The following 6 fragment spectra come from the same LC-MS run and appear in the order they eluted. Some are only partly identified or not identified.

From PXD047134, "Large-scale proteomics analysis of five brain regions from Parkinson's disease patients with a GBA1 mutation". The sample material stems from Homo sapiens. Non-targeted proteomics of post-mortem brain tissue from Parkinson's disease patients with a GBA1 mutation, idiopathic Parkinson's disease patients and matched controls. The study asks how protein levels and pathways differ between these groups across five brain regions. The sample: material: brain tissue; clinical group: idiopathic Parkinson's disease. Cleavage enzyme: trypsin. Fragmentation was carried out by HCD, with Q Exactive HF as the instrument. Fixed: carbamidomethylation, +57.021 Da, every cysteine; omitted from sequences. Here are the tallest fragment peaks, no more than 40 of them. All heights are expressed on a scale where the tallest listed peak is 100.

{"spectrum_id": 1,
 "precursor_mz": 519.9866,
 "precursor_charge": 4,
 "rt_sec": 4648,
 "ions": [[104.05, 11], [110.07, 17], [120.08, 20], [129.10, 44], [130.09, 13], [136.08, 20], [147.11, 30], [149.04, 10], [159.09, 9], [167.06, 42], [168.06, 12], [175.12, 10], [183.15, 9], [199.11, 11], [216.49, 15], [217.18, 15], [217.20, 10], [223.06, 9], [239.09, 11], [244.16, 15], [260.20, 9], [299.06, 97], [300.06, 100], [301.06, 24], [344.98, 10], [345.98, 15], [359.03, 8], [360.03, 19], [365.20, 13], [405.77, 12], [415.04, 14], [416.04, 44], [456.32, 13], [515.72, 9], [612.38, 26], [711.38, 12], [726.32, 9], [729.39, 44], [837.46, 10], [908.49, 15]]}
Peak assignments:
147.11	y1 +K
129.10	y1-H2O
130.09	y1-NH3
515.72	prec-NH3++++
136.08	Imm-Y
Candidates:
  KVDKNDEAEYICIAENK and a calcium ion in place of two protons (+37.947 Da), position not fixed by the fragments - 0.25

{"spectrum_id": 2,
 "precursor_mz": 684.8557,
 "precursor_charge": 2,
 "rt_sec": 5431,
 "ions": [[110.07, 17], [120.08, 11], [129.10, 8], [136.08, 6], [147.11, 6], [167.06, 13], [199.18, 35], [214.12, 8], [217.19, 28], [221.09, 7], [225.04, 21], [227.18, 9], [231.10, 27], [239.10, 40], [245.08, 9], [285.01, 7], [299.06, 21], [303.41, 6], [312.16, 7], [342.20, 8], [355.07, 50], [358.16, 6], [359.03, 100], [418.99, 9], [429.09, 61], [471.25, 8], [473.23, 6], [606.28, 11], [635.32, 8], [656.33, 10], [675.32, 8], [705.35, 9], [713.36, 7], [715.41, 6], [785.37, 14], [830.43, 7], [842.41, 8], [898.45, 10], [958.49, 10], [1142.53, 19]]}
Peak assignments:
147.11	y1 +K
656.33	y5
785.37	y6 +E
898.45	y7 +I
1142.53	y9 +DE
227.18	b2 +IL
342.20	b3 +D
471.25	b4 +E
713.36	b6 +IE
842.41	b7 +E
129.10	y1-H2O
199.18	a2
358.16	int LDE
110.07	Imm-H
Candidates:
  ILDEIEEH(+15.99)NIK - 0.70

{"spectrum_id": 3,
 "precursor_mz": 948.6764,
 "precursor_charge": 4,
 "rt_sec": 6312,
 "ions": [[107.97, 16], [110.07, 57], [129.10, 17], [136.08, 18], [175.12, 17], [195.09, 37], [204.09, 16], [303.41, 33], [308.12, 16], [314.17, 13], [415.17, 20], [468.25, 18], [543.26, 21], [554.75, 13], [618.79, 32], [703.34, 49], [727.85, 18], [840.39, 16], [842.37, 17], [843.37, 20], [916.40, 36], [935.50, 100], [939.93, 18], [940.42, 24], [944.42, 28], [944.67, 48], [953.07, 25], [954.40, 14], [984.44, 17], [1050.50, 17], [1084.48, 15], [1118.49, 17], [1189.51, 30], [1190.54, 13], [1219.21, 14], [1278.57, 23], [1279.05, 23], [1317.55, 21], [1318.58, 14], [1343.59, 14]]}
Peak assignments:
175.12	y1 +R
935.50	y8
468.25	y8++
1050.50	y9 +D
1278.57	y23++
195.09	b2 +HG
415.17	b4 +GY
543.26	b5 +K
842.37	b8 +PSD
554.75	b10++ +EH
618.79	b11++ +K
840.39	b15++
953.07	b26+++
954.40	b9-NH3
944.42	prec-NH3++++
110.07	Imm-H
136.08	Imm-Y
944.67	prec-NH3++++ M+1
Candidates:
  HGGYKPSDEHKTDLNPDNLQGGDDLDPNYVLSSR with a calcium ion in place of two protons (+37.947 Da) (unlocalised) - 0.40

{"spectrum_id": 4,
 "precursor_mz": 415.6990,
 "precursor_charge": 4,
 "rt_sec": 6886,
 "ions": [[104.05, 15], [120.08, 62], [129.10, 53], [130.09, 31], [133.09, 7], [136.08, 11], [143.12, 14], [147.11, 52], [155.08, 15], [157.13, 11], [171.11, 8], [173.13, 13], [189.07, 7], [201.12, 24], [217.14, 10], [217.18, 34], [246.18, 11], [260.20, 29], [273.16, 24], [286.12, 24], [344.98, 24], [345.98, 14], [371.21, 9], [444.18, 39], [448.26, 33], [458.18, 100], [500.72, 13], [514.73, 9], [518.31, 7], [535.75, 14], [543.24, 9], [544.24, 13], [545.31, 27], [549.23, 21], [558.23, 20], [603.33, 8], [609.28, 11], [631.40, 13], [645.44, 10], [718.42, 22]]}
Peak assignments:
147.11	y1 +K
260.20	y2 +I
448.26	y4 +GM
545.31	y5 +P
273.16	y5++
535.75	y10++
609.28	y11++ +F
201.12	b2 +VT
129.10	y1-H2O
130.09	y1-NH3
173.13	a2
286.12	int PGM
104.05	Imm-M
120.08	Imm-F
Candidates:
  VTNGAFTGEISPGMIK with a calcium ion in place of two protons (+37.947 Da); the site is not settled - 0.40

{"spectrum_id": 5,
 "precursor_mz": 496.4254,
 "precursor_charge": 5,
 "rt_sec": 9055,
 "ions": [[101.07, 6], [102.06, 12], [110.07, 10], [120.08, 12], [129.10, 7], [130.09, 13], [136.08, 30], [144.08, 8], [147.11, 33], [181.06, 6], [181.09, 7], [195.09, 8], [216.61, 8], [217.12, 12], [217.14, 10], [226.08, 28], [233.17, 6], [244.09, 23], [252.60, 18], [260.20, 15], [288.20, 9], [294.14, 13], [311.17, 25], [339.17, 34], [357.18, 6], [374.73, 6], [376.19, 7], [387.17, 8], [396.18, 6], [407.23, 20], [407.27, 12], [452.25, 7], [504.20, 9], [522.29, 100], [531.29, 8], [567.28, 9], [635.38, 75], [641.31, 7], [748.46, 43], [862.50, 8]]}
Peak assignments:
288.20	y2 +LR
531.29	y4 +NE
641.31	y10++
195.09	b3++ +HNH
504.20	b4 +D
252.60	b4++
396.18	b7++ +LSS
387.17	b7-H2O++
101.07	Imm-Q
102.06	Imm-E
110.07	Imm-H
136.08	Imm-Y
Candidates:
  HNHDLSSYQDTIQQLENELR + a calcium ion in place of two protons (+37.947 Da) (site open) - 0.40

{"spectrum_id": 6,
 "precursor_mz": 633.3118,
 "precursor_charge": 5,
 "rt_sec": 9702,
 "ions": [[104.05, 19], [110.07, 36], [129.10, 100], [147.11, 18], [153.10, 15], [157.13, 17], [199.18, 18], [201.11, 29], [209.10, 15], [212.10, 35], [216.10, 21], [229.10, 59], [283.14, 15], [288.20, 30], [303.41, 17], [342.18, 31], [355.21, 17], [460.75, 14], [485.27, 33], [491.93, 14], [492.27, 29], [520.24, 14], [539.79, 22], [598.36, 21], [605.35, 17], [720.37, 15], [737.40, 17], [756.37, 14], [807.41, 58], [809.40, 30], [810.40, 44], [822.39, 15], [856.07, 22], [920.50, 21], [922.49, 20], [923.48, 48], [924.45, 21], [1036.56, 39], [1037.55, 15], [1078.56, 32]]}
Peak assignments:
147.11	y1 +K
355.21	y3 +AH
492.27	y4 +H
605.35	y5 +L
720.37	y6 +D
807.41	y7 +S
920.50	y8 +L
460.75	y8++
1078.56	y10 +SA
539.79	y10++
737.40	y14++
491.93	y14+++
485.27	b5
598.36	b6 +L
520.24	b15+++
129.10	y1-H2O
1036.56	b11-H2O
1037.55	b11-NH3
201.11	int MP-CO
209.10	int AH
212.10	int PN
216.10	int TN
229.10	int MP
283.14	int PNA
104.05	Imm-M
110.07	Imm-H
Candidates:
  KVADALTNAVAHVDDMPNALSALSDLHAHK + a calcium ion in place of two protons (+37.947 Da) (site open) - 0.40